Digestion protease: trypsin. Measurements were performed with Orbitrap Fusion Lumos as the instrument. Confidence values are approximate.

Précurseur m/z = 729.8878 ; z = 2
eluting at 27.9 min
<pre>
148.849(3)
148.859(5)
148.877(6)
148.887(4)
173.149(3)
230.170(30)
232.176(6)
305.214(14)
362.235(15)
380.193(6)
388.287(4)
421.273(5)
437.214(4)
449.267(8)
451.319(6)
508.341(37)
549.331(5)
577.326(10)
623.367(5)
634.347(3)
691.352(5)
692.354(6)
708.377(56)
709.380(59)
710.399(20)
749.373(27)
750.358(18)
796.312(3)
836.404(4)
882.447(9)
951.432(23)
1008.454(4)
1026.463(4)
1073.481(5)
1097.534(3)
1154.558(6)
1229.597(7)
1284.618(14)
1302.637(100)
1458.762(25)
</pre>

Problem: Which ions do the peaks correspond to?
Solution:
451.319	y1 +K(tmtpro)
508.341	y2 +G
623.367	y3 +D
710.399	y4 +S
882.447	y6 +GD
1097.534	y8 +SQ
362.235	b1 +(tmtpro)-G
449.267	b2 +S
577.326	b3 +Q
634.347	b4 +G
749.373	b5 +D
836.404	b6 +S
951.432	b7 +D
1008.454	b8 +G
421.273	a2
549.331	a3
1458.762	p
305.214	cleaved tag

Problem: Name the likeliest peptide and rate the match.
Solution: (tmtpro)-GSQGDSDGK(tmtpro) [99%]

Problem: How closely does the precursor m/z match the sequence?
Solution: Error +0.2 ppm vs. calculated m/z 729.8876.

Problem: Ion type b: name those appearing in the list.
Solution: b1, b2, b3, b4, b5, b6, b7 and b8.